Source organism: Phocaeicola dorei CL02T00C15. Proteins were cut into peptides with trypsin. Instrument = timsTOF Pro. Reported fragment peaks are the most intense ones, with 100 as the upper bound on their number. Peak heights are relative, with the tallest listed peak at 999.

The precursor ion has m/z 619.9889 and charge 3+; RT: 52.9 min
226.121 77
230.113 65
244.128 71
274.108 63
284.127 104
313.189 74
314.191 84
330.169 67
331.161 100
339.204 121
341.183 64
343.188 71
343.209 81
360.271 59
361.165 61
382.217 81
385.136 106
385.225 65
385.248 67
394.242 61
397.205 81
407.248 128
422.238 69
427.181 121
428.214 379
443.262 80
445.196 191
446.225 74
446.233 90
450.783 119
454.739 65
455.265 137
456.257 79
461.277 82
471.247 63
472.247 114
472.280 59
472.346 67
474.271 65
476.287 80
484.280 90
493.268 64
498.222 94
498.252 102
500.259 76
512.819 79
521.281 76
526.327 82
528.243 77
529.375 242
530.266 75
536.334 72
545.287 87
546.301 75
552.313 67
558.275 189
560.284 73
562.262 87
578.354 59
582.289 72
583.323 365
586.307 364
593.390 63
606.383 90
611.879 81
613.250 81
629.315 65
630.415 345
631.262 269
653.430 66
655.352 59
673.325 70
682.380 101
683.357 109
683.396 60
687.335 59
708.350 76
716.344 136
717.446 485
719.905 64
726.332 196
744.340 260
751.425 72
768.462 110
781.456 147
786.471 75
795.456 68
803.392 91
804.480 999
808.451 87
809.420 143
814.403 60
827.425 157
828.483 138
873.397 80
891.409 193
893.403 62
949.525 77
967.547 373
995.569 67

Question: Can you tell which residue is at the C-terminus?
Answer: It is lysine (K).

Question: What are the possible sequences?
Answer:
1. GESELDLFYSSTGILVK (99%)

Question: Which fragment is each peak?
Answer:
y4 472.35
y5 529.38
y6 630.42
y7 717.45
y8 804.48
y9 967.55
y9²⁺ 484.28
b3 274.11
b6 631.26
b7 744.34
b8 891.41
y8-H2O 786.47
y9-H2O 949.53
y13-NH3²⁺ 719.91
y15-H2O²⁺ 827.43
b4-H2O 385.14
b5-H2O 498.22
b6-H2O 613.25
b7-H2O 726.33
b8-H2O 873.40
a7 716.34
int(SEL) 330.17
int(SELD) 445.20
int(ELDL) 471.25